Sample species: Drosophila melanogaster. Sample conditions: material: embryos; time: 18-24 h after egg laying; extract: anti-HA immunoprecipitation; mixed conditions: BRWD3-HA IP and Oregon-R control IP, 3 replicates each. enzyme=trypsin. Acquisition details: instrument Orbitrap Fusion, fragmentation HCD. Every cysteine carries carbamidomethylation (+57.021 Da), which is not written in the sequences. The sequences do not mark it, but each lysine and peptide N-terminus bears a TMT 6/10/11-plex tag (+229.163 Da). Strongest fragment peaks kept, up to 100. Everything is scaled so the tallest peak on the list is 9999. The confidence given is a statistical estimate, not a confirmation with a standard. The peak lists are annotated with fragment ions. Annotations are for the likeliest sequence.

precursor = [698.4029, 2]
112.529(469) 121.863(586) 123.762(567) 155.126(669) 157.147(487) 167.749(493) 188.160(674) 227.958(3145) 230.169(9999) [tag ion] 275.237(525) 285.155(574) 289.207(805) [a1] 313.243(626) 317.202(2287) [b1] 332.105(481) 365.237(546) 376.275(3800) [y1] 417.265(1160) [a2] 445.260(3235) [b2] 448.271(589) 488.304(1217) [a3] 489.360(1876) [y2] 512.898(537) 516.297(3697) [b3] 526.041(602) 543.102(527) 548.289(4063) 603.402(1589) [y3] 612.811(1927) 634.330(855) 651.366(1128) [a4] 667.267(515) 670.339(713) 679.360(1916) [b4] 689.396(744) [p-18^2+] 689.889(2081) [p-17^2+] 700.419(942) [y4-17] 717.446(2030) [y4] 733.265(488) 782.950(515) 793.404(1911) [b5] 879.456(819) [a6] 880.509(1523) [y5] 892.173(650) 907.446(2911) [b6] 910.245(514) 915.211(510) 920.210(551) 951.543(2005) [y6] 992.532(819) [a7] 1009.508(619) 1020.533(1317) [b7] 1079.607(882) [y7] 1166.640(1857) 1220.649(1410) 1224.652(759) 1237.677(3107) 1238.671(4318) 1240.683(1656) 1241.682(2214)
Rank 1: SQAYNNLK, probability 99%
Modified residues: only the fixed ones; Formula: C56[13C]8H104N14[15N]2O18; Monoisotopic mass: 1394.7924 Da; Precursor error: -0.8 ppm; Intensity explained: 56%; Bond coverage: 7 of 7; Protein match: V-type proton ATPase subunit C (Vha44, Q9V7N5); Location: 589-596; Precursor neutral mass: 1394.791 Da